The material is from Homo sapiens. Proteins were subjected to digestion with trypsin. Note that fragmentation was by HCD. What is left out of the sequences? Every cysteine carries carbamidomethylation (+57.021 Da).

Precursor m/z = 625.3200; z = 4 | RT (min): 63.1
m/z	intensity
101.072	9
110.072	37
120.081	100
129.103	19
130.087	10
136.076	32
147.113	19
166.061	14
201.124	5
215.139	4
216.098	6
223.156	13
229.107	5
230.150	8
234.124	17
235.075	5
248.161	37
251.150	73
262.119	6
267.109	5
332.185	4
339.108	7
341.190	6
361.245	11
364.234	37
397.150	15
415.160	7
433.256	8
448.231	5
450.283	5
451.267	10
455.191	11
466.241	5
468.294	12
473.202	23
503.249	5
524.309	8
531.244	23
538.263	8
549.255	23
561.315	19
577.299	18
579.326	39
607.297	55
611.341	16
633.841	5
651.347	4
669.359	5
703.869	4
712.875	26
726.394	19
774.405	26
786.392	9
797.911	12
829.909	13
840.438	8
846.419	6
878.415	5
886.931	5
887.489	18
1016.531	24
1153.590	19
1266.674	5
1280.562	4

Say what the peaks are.
- imm Q, 101.07
- imm H, 110.07
- imm F, 120.08
- y1-H2O, 129.10
- y1-NH3, 130.09
- imm Y, 136.08
- y1, 147.11
- int. LS, 201.12
- int. IT, 215.14
- int. SQ, 216.10
- a2, 223.16
- y2-H2O, 230.15
- int. FN-CO, 234.12
- int. SM[+15.9949], 235.08
- y2, 248.16
- b2, 251.15
- int. FN, 262.12
- int. HE, 267.11
- y3, 361.25
- b3, 364.23
- b4-H2O, 433.26
- b4, 451.27
- int. HLSQ, 466.24
- y4, 524.31
- b5-H2O, 561.32
- y9^2, 577.30
- b5, 579.33
- y5, 611.34
- y10^2, 633.84
- y11^2, 669.36
- y12-H2O^2, 703.87
- y12^2, 712.88
- b6, 726.39
- y6, 774.41
- y13^2, 786.39
- y14-CH4SO^2, 797.91
- y14^2, 829.91
- b7, 840.44
- y15-NH3^2, 878.42
- y15^2, 886.93
- y7, 887.49
- y8, 1016.53
- y9, 1153.59
- y10, 1266.67

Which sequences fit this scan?
LHLSQFNSM[+15.9949]SALHEIYSYITK (99%)

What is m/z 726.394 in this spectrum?
m/z 726.394 is identified as b6, representing the first 6 residues (LHLSQF), charge 1+.

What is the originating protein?
Plexin-A1 (PLXNA1, Q9UIW2), residues 1841 to 1861.

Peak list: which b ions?
b2, b3, b4, b5, b6 and b7.

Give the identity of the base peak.
The peak at m/z 120.081 is assigned to imm F, which represents the immonium ion of phenylalanine.